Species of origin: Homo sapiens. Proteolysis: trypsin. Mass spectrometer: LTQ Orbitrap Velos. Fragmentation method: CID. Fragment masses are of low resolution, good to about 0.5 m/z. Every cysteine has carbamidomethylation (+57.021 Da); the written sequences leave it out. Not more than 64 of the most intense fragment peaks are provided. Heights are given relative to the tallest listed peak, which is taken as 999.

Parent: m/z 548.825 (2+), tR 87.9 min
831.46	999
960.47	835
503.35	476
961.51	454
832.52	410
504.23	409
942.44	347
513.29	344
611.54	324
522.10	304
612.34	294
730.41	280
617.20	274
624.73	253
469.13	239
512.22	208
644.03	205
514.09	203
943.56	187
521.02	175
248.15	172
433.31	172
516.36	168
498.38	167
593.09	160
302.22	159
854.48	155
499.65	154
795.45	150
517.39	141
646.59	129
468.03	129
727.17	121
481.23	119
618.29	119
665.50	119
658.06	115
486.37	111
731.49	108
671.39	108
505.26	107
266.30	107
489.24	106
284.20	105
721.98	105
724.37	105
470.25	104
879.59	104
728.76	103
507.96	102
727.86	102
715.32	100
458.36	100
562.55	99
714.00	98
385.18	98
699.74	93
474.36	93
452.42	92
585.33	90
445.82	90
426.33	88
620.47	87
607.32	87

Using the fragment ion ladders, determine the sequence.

Converting the precursor at m/z 548.825 (2+) to neutral mass gives 1095.635 Da.

y ions: C-terminus first, starting mass water plus a proton (19.018):
y2 302.22: +283.20 = possibly P + W (order not shown)
y3 433.31: +131.09 = M
y4 504.23: +70.92 = A
y5 617.20: +112.97 = L/I
y6 730.41: +113.21 = L/I
y7 831.46: +101.05 = T
y8 960.47: +129.01 = E
Delta (MH+ - last y): 136.17 = an unread stretch

b ions: N-terminus first, starting mass one proton (1.007):
b? 795.45: +794.44 = an unread stretch
b? 942.44: +146.99 = F
Gap between the last b ion and the whole peptide (MH+, less water): 136.19 = an unread stretch

That gives [gap 136.17]ETLLAMF[gap 136.19]; these steps do not settle the rest. L stands for leucine or isoleucine, which have the same mass.

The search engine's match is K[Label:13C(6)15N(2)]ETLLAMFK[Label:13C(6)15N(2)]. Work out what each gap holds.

- K[Label:13C(6)15N(2)]: calculated 136.109, observed 136.17
- K[Label:13C(6)15N(2)]: calculated 136.109, observed 136.19
Calculated mass 1095.633 Da; observed 1095.635 Da.

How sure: firm, 99%
Peaks accounted for:
248.15  b2-H2O
302.22  y2
433.31  y3
504.23  y4
505.26  y4 13C
617.20  y5
618.29  y5 13C
730.41  y6
731.49  y6 13C
795.45  b7
831.46  y7
832.52  y7 13C
942.44  b8
943.56  b8 13C
960.47  y8
961.51  y8 13C